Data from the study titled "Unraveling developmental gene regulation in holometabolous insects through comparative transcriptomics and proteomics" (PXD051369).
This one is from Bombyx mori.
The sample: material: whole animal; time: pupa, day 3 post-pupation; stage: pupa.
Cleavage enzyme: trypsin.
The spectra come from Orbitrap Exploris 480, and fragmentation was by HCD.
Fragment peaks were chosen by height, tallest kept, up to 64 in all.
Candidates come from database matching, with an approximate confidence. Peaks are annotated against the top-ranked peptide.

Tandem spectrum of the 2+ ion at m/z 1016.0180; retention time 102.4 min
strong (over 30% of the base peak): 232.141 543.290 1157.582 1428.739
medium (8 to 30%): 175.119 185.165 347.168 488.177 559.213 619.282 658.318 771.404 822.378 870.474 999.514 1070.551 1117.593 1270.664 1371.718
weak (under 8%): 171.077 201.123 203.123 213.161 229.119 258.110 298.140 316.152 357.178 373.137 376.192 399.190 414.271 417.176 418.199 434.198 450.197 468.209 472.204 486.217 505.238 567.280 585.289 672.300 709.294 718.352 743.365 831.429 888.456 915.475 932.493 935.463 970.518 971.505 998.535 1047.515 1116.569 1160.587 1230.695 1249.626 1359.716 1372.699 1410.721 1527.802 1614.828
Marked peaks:
175.119	y1
232.141	y2
347.168	y3
543.290	y5
658.318	y6
771.404	y7
870.474	y8
999.514	y9
1070.551	y10
1157.582	y11
1270.664	y12
1371.718	y13
1428.739	y14
1527.802	y15
1614.828	y16
229.119	b2
316.152	b3
1410.721	y14-H2O
298.140	b3-H2O
399.190	b4-H2O
486.217	b5-H2O
585.289	b6-H2O
743.365	b8-H2O
201.123	a2
185.165	int VL-CO
213.161	int VL
Hits:
1. LDSTSVGTLSAEVLDPVN(+0.98)GR, 99%
Theoretical neutral mass: 2030.0168 Da
Precursor mass error: +2.3 ppm
Bonds covered: 17 of 19
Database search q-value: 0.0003
Protein's organism: Bombyx mori
Order taken from the database: L1-D2, P16-V17